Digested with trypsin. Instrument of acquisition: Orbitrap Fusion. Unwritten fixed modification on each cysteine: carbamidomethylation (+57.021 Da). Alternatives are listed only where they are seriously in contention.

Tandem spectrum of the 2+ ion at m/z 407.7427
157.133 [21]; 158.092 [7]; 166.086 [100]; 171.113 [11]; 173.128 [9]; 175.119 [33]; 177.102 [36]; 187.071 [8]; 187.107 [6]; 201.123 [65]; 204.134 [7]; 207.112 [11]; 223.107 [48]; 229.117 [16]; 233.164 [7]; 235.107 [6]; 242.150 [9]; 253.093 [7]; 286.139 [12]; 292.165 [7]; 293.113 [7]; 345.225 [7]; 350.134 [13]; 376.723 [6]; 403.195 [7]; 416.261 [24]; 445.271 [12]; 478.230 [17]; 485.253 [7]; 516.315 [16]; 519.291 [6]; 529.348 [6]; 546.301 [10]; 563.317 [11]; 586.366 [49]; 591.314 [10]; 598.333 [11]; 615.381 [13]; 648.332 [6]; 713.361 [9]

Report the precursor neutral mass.
813.471 Da, obtained as 2 × (m/z − 1.00728).

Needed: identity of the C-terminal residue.
Arginine, symbol R.

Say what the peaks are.
175.119 → y1 +R
345.225 → y3 +IG
416.261 → y4 +A
529.348 → y5 +L
586.366 → y6 +G
229.117 → b2 +DL
286.139 → b3 +G
158.092 → y1-NH3
201.123 → a2
242.150 → internal GLA

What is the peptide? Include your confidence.
DLGLAIGR
Assignment confidence: 99%

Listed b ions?
b2 and b3.

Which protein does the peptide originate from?
Peptidase, T4 family (SPO3135, Q5LNR8, Ruegeria pomeroyi), residues 6 to 13.

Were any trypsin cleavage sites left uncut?
Zero missed sites.

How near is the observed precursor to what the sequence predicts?
The calculated m/z comes out at 407.7427, for an error of 0.0 ppm.